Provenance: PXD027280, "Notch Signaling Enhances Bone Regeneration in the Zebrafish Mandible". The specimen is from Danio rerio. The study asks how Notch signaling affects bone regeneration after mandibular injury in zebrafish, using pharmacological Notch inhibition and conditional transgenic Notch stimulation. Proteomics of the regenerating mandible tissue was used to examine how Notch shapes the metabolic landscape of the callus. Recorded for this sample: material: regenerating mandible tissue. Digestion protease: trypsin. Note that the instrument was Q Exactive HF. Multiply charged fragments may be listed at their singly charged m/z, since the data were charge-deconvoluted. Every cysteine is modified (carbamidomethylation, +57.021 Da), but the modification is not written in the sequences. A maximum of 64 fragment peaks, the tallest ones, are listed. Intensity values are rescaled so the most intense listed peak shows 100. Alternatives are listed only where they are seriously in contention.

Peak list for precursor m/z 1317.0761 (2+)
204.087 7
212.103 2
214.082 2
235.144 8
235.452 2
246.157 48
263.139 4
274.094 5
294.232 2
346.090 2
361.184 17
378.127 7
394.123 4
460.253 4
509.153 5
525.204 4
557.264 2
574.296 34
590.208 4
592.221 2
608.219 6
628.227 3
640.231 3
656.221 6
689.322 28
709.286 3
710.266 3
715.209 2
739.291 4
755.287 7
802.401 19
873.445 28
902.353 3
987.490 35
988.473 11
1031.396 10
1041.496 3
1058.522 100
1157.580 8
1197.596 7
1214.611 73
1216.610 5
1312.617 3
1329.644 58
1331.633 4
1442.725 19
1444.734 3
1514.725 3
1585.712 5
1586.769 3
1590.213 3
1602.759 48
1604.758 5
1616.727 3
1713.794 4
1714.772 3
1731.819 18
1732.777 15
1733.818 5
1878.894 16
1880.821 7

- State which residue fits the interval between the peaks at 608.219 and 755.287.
  Peak-to-peak difference 147.068; matches phenylalanine (F), residue mass 147.068.

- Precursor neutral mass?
  2632.138 Da, obtained as 2 × (m/z − 1.00728).

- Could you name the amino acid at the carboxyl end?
  Arginine (R)

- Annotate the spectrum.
  235.144 -> a2; 246.157 -> y2; 263.139 -> b2; 346.090 -> int DDD; 361.184 -> y3; 378.127 -> int DDF; 394.123 -> int YDD; 460.253 -> y4; 509.153 -> int YDDD; 557.264 -> y5-NH3; 574.296 -> y5; 590.208 -> b5-H2O; 608.219 -> b5; 689.322 -> y6; 755.287 -> b6; 802.401 -> y7; 873.445 -> y8; 902.353 -> b7; 987.490 -> y9; 1031.396 -> b8; 1041.496 -> y10-NH3; 1058.522 -> y10; 1157.580 -> y11; 1197.596 -> y12-NH3; 1214.611 -> y12; 1312.617 -> y13-NH3; 1329.644 -> y13; 1442.725 -> y14; 1585.712 -> y15-NH3; 1602.759 -> y15; 1713.794 -> y16-H2O; 1714.772 -> y16-NH3; 1731.819 -> y16

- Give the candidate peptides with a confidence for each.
  VYDDDFFECLDGVANALDNVDAR (0.99)

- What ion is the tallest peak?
  The peak at m/z 1058.522 belongs to y10, i.e. the last 10 residues (ANALDNVDAR), charge 1+.

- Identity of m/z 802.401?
  m/z 802.401 is y7: the last 7 residues (LDNVDAR), charge 1+.

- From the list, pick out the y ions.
  y2, y3, y4, y5, y6, y7, y8, y9, y10, y11, y12, y13, y14, y15 and y16.